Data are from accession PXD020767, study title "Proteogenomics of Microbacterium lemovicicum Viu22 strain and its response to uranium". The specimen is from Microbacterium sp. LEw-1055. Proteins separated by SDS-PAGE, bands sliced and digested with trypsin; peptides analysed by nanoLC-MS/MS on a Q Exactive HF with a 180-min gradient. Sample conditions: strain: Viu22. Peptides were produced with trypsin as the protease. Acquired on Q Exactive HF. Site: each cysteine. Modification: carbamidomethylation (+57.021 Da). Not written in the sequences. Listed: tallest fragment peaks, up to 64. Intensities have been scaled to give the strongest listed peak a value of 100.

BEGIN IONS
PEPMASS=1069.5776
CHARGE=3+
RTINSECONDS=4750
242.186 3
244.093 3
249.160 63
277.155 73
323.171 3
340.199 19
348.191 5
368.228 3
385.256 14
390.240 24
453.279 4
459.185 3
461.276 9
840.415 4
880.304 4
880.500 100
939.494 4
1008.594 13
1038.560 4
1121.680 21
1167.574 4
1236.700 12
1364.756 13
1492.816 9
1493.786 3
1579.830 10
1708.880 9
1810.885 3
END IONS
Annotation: {"y8": 880.500, "b2": 277.155, "a2": 249.160, "b3": 390.240, "y10": 1121.680, "int. PNK": 340.199, "y3": 385.256, "y13": 1364.756, "y9": 1008.594, "y11": 1236.700, "y16": 1579.830, "y17": 1708.880, "b4": 461.276, "y15": 1492.816, "int. PNKL": 453.279, "y3-NH3": 368.228, "int. KL": 242.186, "int. GAD": 244.093}
Top hit: YIIAPNKLSQGDVVESGAGADIKPGNNLPLR [90%]
Modifications: none
Matched intensity: 92%
Bonds covered: 12 of 30
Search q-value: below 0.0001
Precursor neutral mass: 3205.711 Da
Order not fixed by the main ion series: Y1-I2, P5-V14, G17-A18, G19-A20, P24-L28, P29-R31